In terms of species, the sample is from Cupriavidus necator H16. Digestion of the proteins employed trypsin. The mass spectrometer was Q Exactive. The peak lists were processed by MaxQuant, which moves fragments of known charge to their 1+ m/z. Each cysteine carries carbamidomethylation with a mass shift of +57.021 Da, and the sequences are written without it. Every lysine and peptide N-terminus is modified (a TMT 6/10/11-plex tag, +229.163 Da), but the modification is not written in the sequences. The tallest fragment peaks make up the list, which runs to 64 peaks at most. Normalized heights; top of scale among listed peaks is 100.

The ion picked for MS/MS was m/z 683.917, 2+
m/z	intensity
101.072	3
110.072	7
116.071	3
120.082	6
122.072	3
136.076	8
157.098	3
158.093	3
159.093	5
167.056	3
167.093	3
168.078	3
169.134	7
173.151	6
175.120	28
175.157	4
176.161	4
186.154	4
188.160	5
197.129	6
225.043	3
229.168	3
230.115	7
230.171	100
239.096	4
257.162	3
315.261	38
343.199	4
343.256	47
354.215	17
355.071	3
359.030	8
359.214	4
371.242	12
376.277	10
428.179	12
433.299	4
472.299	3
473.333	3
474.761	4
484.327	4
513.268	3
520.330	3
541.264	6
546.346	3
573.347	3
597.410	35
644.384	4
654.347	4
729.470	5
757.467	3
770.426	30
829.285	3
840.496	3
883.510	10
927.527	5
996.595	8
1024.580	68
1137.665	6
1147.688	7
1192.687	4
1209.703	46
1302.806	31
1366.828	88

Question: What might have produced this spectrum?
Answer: {"LPSQDILPVR": "99%"}

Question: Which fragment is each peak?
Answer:
| m/z | ion |
|---|---|
| 175.120 | y1 |
| 371.242 | y3 |
| 484.327 | y4 |
| 597.410 | y5 |
| 840.496 | y7 |
| 927.527 | y8 |
| 1024.580 | y9 |
| 343.256 | b1 |
| 770.426 | b5 |
| 883.510 | b6 |
| 996.595 | b7 |
| 158.093 | y1-NH3 |
| 257.162 | y2-NH3 |
| 354.215 | y3-NH3 |
| 315.261 | a1 |
| 1366.828 | p |
| 428.179 | internal PSQD |
| 541.264 | internal PSQDI |
| 654.347 | internal PSQDIL |
| 101.072 | imm(Q) |
| 230.171 | whole tag |

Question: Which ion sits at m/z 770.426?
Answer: m/z: 770.426 | Ion: b5 | Description: the first 5 residues (LPSQD), charge 1+

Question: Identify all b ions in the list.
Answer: b1, b5, b6 and b7.

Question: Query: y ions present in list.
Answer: y1, y3, y4, y5, y7, y8 and y9.

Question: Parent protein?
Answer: Phosphate-binding protein PstS (pstS, Q0K8Y8), residues 146 to 155.